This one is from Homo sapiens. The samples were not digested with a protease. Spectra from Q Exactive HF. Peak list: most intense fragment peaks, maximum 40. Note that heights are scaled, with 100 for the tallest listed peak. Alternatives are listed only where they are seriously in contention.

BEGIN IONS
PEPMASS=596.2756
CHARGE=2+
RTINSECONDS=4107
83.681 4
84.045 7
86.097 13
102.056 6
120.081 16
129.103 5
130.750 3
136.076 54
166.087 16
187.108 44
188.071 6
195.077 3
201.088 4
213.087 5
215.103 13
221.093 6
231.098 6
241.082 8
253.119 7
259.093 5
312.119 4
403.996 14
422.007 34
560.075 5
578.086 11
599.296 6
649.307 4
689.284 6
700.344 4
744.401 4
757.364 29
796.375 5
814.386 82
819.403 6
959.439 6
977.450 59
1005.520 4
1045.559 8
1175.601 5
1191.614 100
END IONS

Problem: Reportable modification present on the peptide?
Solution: None to report.

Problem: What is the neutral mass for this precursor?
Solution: 1190.537 Da [(m/z − 1.00728) × 2].

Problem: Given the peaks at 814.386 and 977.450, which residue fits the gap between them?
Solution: Delta = 163.064; match: tyrosine (Y) (residue mass 163.063).

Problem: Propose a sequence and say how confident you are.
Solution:
#1 DVYGGTNRYF | confident, 99%

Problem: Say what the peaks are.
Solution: imm. F 120.081, imm. Y 136.076, y(1) 166.087, a(2) 187.108, b(2) 215.103, int YG 221.093, y(4) 599.296, b(7)-H2O 689.284, y(5) 700.344, y(6) 757.364, y(7)-H2O 796.375, y(7) 814.386, y(8)-H2O 959.439, y(8) 977.450

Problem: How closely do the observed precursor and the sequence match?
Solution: A theoretical m/z of 596.2751 puts the error at +0.8 ppm.

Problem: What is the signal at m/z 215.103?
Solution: m/z 215.103 is assigned as b(2), that is, the first 2 residues (DV), charge 1+.